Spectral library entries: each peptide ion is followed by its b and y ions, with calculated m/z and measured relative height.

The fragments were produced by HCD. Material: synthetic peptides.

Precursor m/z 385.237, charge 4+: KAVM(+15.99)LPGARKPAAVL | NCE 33
mz:132.102 int:70 [y1+]
mz:200.139 int:7 [b2+]
mz:223.625 int:29 [b4++]
mz:231.170 int:17 [y2+]
mz:280.167 int:1 [b5++]
mz:299.208 int:100 [b3+]
mz:302.207 int:1 [y3+]
mz:327.206 int:5 [y10+++]
mz:389.234 int:22 [b11+++]
mz:413.269 int:2 [y8++]
mz:441.780 int:9 [y9++]
mz:446.243 int:76 [b4+]
mz:470.773 int:1 [b9++]
mz:490.306 int:91 [y10++]
mz:534.821 int:2 [b10++]
mz:546.848 int:3 [y11++]
mz:559.327 int:12 [b5+]
mz:583.347 int:1 [b11++]
mz:618.866 int:2 [b12++]
mz:620.366 int:1 [y12++]
mz:654.384 int:5 [b13++]
mz:754.493 int:1 [y7+]
mz:825.531 int:1 [y8+]
mz:882.552 int:3 [y9+]
mz:979.605 int:1 [y10+]

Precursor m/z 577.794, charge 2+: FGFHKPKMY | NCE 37
mz:182.081 int:67 [y1+]
mz:205.097 int:51 [b2+]
mz:313.122 int:44 [y2+]
mz:352.166 int:5 [b3+]
mz:402.215 int:53 [y6++]
mz:421.737 int:18 [b7++]
mz:441.217 int:26 [y3+]
mz:475.749 int:9 [y7++]
mz:487.257 int:26 [b8++]
mz:489.224 int:55 [b4+]
mz:504.260 int:26 [y8++]
mz:538.269 int:100 [y4+]
mz:617.319 int:58 [b5+]
mz:666.364 int:58 [y5+]
mz:714.372 int:6 [b6+]
mz:803.423 int:17 [y6+]
mz:950.492 int:4 [y7+]
mz:1007.513 int:6 [y8+]

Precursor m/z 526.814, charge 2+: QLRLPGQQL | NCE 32
mz:132.102 int:17 [y1+]
mz:242.150 int:44 [b2+]
mz:260.160 int:15 [y2+]
mz:333.208 int:9 [b6++]
mz:397.238 int:12 [b7++]
mz:398.251 int:21 [b3+]
mz:461.267 int:13 [b8++]
mz:511.335 int:27 [b4+]
mz:542.293 int:16 [y5+]
mz:655.377 int:5 [y6+]
mz:665.409 int:38 [b6+]
mz:793.468 int:100 [b7+]
mz:811.478 int:20 [y7+]
mz:921.526 int:12 [b8+]

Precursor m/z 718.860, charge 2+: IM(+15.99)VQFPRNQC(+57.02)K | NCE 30
mz:147.113 int:16 [y1+]
mz:261.127 int:68 [b2+]
mz:307.143 int:12 [y2+]
mz:360.195 int:19 [b3+]
mz:588.801 int:66 [y9++]
mz:662.318 int:42 [y10++]
mz:802.399 int:100 [y6+]
mz:949.467 int:66 [y7+]
mz:1077.526 int:52 [y8+]
mz:1130.578 int:10 [b9+]
mz:1176.594 int:61 [y9+]

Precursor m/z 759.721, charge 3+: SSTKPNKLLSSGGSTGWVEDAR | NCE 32
mz:175.071 int:13 [b2+]
mz:175.119 int:26 [y1+]
mz:246.156 int:100 [y2+]
mz:361.183 int:15 [y3+]
mz:428.748 int:11 [b8++]
mz:490.226 int:31 [y4+]
mz:589.294 int:49 [y5+]
mz:615.310 int:7 [b6+]
mz:743.405 int:7 [b7+]
mz:775.373 int:32 [y6+]
mz:832.395 int:81 [y7+]
mz:856.489 int:10 [b8+]
mz:933.442 int:37 [y8+]
mz:937.474 int:31 [y18++]
mz:969.573 int:11 [b9+]
mz:1020.474 int:21 [y9+]
mz:1077.496 int:28 [y10+]
mz:1134.517 int:43 [y11+]
mz:1221.549 int:47 [y12+]
mz:1308.582 int:60 [y13+]
mz:1421.666 int:20 [y14+]
mz:1534.750 int:6 [y15+]

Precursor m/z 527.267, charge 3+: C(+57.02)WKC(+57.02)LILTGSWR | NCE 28
mz:175.119 int:8 [y1+]
mz:303.653 int:10 [y5++]
mz:347.117 int:4 [b2+]
mz:360.195 int:5 [y6++]
mz:374.667 int:16 [b5++]
mz:431.209 int:16 [b6++]
mz:448.230 int:10 [y3+]
mz:487.751 int:2 [b7++]
mz:505.252 int:60 [y4+]
mz:538.275 int:5 [b8++]
mz:606.299 int:100 [y5+]
mz:635.243 int:7 [b4+]
mz:719.383 int:92 [y6+]
mz:748.327 int:43 [b5+]
mz:832.468 int:6 [y7+]
mz:861.411 int:36 [b6+]
mz:974.495 int:5 [b7+]

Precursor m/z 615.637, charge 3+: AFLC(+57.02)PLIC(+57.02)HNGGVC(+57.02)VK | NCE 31
mz:147.113 int:7 [y1+]
mz:219.113 int:44 [b2+]
mz:246.181 int:2 [y2+]
mz:332.197 int:13 [b3+]
mz:406.212 int:6 [y3+]
mz:435.716 int:2 [y8++]
mz:492.228 int:1 [b4+]
mz:515.732 int:5 [y9++]
mz:572.273 int:10 [y10++]
mz:619.323 int:8 [y6+]
mz:628.816 int:7 [y11++]
mz:677.342 int:100 [y12++]
mz:733.366 int:8 [y7+]
mz:757.357 int:34 [y13++]
mz:813.899 int:16 [y14++]
mz:870.425 int:9 [y8+]
mz:1030.456 int:16 [y9+]
mz:1143.540 int:6 [y10+]
mz:1353.677 int:5 [y12+]

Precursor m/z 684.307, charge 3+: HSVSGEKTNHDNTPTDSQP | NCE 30
mz:116.071 int:100 [y1+]
mz:225.098 int:32 [b2+]
mz:596.771 int:13 [b11++]
mz:597.263 int:36 [b6+]
mz:653.792 int:10 [b12++]
mz:704.316 int:54 [b13++]
mz:803.366 int:11 [b15++]
mz:860.880 int:31 [b16++]
mz:904.396 int:27 [b17++]
mz:968.425 int:26 [b18++]
mz:1407.625 int:9 [b13+]